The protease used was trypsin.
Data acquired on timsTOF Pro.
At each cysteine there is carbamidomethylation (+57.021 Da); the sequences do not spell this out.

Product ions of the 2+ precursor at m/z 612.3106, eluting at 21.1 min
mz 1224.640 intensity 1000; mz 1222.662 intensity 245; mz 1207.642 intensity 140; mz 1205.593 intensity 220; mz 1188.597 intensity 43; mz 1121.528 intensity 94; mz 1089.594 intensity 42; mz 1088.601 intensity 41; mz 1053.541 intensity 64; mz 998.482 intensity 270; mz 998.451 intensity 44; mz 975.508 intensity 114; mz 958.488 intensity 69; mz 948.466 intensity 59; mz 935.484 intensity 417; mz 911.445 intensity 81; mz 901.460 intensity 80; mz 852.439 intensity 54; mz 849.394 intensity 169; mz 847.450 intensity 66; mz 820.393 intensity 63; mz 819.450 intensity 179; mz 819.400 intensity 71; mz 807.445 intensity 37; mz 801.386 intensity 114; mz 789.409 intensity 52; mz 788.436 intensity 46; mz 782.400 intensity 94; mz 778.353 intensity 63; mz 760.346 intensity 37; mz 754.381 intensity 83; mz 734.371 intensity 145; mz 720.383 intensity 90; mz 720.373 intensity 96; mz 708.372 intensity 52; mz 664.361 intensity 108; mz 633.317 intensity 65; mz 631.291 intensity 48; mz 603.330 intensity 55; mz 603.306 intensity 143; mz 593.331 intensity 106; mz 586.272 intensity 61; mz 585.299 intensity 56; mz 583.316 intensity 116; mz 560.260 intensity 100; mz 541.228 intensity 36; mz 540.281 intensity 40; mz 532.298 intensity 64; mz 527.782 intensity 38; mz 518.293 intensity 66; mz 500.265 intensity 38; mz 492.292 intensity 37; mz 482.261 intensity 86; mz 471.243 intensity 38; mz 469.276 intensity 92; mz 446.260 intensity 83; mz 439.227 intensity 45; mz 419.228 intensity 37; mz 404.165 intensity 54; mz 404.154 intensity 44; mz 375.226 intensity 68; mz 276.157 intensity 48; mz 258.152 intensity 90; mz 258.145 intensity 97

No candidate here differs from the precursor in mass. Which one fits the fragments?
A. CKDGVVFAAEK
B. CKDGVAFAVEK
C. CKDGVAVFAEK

Answer B: CKDGVAFAVEK. Matched b and y ion counts: 7 for A, 13 for B and 9 for C.

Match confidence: 99%
Peaks accounted for:
| m/z | ion |
|---|---|
| 276.157 | y2 |
| 375.226 | y3 |
| 446.260 | y4 |
| 593.331 | y5 |
| 664.361 | y6 |
| 935.484 | y9 |
| 532.298 | y10 2+ |
| 404.165 | b3 |
| 560.260 | b5 |
| 631.291 | b6 |
| 778.353 | b7 |
| 849.394 | b8 |
| 948.466 | b9 |
| 258.145 | y2-H2O |
| 760.346 | b7-H2O |
| 603.306 | p-H2O 2+ |